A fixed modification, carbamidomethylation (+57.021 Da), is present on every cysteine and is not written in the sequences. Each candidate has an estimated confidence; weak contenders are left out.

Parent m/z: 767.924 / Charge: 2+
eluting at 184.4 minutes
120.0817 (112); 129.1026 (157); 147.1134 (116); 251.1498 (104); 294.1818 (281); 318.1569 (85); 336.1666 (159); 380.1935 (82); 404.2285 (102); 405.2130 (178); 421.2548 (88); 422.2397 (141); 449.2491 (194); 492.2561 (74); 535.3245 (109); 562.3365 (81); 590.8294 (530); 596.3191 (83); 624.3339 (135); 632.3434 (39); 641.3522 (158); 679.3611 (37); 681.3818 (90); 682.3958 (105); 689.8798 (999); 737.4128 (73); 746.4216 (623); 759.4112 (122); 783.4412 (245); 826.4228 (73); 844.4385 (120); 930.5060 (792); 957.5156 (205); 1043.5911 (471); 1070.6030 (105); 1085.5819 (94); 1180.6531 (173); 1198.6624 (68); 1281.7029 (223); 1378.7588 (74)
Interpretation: [Carbamyl]-IPTHLFTFIQFK (confidence 0.99)
Source protein: RNA-binding protein RO60 (RO60, P10155) | Residues: 121-132 | Order not shown by the fragments: none
Marked peaks: y1 = 147.1134 | y2 = 294.1818 | y3 = 422.2397 | y4 = 535.3245 | y5 = 682.3958 | y6 = 783.4412 | y7 = 930.5060 | y8 = 1043.5911 | y9 = 1180.6531 | y9++ = 590.8294 | y10 = 1281.7029 | y10++ = 641.3522 | y11 = 1378.7588 | y11++ = 689.8798 | b4 = 492.2561 | y3-H2O = 404.2285 | y3-NH3 = 405.2130 | y10-H2O++ = 632.3434 | a1 = 129.1026 | p-NH3++ = 759.4112 | internal HL = 251.1498 | internal PTH-H2O = 318.1569 | internal PTH = 336.1666 | internal PTHL = 449.2491 | internal PTHLF = 596.3191 | F immonium = 120.0817

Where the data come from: Organism(s): Homo sapiens. Digestion protease: trypsin. Frag. method: HCD.